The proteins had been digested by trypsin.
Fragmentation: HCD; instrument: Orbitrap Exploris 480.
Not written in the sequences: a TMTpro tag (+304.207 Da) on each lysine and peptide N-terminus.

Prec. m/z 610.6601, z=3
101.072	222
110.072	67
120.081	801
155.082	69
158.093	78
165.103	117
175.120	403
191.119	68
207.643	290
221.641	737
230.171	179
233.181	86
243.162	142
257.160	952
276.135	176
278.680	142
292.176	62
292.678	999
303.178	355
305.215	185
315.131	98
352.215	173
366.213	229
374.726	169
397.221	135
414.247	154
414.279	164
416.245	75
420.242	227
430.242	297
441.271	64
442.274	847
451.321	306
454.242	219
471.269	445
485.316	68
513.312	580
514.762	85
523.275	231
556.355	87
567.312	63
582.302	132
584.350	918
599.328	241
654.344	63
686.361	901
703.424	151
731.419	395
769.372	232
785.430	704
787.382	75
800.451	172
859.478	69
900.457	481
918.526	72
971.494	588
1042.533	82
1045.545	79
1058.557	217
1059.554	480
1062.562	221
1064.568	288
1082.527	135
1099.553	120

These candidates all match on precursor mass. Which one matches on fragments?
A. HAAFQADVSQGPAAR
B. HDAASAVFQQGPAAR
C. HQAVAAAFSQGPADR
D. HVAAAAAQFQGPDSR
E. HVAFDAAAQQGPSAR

Candidate A. b and y ions matched to peaks: 21 for A, 6 for B, 3 for C, 3 for D and 4 for E.

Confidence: near certain
Peak labels: 101.072: immonium Q; 110.072: immonium H; 120.081: immonium F; 155.082: int(GP); 158.093: y1-NH3; 175.120: y1; 221.641: b1(2+); 257.160: b2(2+); 276.135: int(FQ); 292.678: b3(2+); 305.215: whole tag; 315.131: int(QAD); 366.213: b4(2+); 397.221: y4-NH3; 414.247: y4; 414.279: a1; 430.242: b5(2+); 442.274: b1; 454.242: y5-NH3; 471.269: y5; 485.316: a2; 513.312: b2; 514.762: b7-NH3(2+); 523.275: b7(2+); 556.355: a3; 582.302: y6-NH3; 584.350: b3; 599.328: y6; 686.361: y7; 703.424: a4; 731.419: b4; 785.430: y8; 859.478: b5; 900.457: y9; 971.494: y10; 1045.545: b7; 1082.527: y11-NH3; 1099.553: y11